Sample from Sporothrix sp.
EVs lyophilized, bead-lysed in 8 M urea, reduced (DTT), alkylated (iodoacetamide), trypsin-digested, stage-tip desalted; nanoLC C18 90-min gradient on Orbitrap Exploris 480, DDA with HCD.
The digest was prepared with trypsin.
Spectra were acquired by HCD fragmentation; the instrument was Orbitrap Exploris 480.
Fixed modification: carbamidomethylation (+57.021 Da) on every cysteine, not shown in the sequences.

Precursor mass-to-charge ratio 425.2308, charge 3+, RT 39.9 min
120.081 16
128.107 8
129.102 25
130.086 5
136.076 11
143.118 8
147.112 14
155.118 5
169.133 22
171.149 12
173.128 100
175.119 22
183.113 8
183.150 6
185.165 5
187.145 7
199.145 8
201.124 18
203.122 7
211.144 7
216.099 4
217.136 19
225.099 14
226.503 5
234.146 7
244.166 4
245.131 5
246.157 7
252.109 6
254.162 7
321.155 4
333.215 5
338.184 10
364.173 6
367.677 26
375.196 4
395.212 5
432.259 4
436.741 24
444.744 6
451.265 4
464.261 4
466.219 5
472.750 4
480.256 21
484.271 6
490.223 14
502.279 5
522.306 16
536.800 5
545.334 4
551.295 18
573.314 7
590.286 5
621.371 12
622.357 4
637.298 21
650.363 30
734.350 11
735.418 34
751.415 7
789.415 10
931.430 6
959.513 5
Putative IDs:
#1 NTAVVDEIEKR, 0.90
Modified residues: none | Chemical formula: C53H92N16O20 | Calculated monoisotopic mass: 1272.6674 Da | Matched intensity: 8% | Bonds covered: 6 of 10 | Neutral mass: 1272.671 Da
Peak identities: y1+ 175.119, y3+ 432.259, y4+ 545.334, y6+ 789.415, y6++ 395.212, y7++ 444.744, b2+ 216.099